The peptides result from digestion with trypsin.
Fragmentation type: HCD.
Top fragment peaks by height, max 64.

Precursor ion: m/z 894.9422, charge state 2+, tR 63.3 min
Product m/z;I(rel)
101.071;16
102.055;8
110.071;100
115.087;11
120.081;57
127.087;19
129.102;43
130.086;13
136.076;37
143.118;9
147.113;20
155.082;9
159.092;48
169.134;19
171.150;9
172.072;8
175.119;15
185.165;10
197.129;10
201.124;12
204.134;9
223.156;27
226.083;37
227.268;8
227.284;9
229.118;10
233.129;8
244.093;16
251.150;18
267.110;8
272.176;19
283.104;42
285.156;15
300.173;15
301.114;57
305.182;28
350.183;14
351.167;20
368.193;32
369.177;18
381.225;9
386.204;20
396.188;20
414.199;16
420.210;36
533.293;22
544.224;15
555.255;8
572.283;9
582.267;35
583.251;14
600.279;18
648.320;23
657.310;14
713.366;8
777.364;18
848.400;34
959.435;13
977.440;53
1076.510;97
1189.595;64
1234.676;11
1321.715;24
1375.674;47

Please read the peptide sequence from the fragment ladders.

The precursor ion at m/z 894.9422 carries charge 2+, so its neutral mass is 1787.870 Da.

Here is the y series, read from the C-terminus and starting from water plus a proton (19.018):
y1 147.113: +128.095 = K
y2 204.134: +57.021 = G
y3 305.182: +101.048 = T
y4 420.210: +115.028 = D
y5 533.293: +113.083 = L/I
y6 648.320: +115.027 = D
y7 777.364: +129.044 = E
y8 848.400: +71.036 = A
y9 977.440: +129.040 = E
y10 1076.510: +99.070 = V
y11 1189.595: +113.085 = L/I
y12 1375.674: +186.079 = W
How far from the last y ion to MH+? 413.20 = an unassigned stretch

b ions read from the N-terminal end; the starting point is a proton (1.007):
b2 244.093: +243.086 = possibly D + Q, or E + N, or G + W
b3 301.114: +57.021 = G
b4 414.199: +113.085 = L/I
b5 600.279: +186.080 = W
b6 713.366: +113.087 = L/I

Partial sequence: [243.086]GLWLVEAEDLDTGK. L stands for leucine or isoleucine, which have the same mass.

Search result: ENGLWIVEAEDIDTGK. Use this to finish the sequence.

243.086 Da is EN, whose residues add up to 243.086.
Peptide mass: 1787.858 Da (calculated).

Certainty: 99%
Ions assigned: 147.113: y1 | 204.134: y2 | 305.182: y3 | 420.210: y4 | 533.293: y5 | 648.320: y6 | 777.364: y7 | 848.400: y8 | 977.440: y9 | 1076.510: y10 | 1189.595: y11 | 1375.674: y12 | 244.093: b2 | 301.114: b3 | 414.199: b4 | 600.279: b5 | 713.366: b6 | 129.102: y1-H2O | 130.086: y1-NH3 | 959.435: y9-H2O | 226.083: b2-H2O | 283.104: b3-H2O | 396.188: b4-H2O | 582.267: b5-H2O | 583.251: b5-NH3 | 102.055: a1 | 386.204: a4 | 572.283: a5 | 172.072: int. NG | 201.124: int. VE-CO | 229.118: int. VE | 272.176: int. LW-CO | 285.156: int. NGL | 300.173: int. LW | 159.092: Imm-W